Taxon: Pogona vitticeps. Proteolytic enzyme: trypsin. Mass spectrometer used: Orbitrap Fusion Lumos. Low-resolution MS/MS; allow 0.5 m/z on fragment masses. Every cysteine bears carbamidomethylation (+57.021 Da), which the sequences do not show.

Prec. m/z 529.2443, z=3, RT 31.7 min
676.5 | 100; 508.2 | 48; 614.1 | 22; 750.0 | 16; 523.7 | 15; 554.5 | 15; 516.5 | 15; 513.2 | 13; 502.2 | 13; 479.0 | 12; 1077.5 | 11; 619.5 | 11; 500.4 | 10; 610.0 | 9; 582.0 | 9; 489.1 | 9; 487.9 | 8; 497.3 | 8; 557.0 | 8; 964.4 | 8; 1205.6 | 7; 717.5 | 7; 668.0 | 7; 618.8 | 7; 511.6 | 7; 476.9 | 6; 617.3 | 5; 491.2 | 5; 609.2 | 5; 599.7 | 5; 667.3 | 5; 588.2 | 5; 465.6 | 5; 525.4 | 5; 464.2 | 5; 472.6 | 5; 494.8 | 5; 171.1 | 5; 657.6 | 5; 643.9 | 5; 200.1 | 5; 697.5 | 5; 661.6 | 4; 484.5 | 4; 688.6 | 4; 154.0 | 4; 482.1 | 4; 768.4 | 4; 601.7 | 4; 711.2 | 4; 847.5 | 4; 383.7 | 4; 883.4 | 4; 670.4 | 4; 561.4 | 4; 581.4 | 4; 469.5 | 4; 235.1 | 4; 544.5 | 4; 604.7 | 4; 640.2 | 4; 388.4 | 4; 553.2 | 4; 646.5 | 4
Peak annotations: 388.4 [y3 +LKK] | 646.5 [y5 +EE] | 489.1 [y8++ +RSS] | 554.5 [y9++ +M] | 618.8 [y10++ +E] | 676.5 [y11++ +D] | 750.0 [y12++ +M[+15.9949]] | 235.1 [b2 +SM[+15.9949]] | 479.0 [b4 +DE] | 383.7 [b6++ +MR] | 500.4 [y4-NH3 or y12+++] | 610.0 [y10-H2O++ or b5] | 523.7 [precursor-H2O+++]
Peptide matches: {"SM[+15.9949]DEMRSSEELKK": "99%"}
Chemical formula: C62H108N18O26S2
Monoisotopic mass: 1584.7124 Da
Precursor error: -0.8 ppm
Share of listed intensity explained: 37%
Bond coverage: 8 of 12
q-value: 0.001
Protein match: Myoglobin (MB, A0A6J0T7B6)
Stretches of unproven order: L11-K13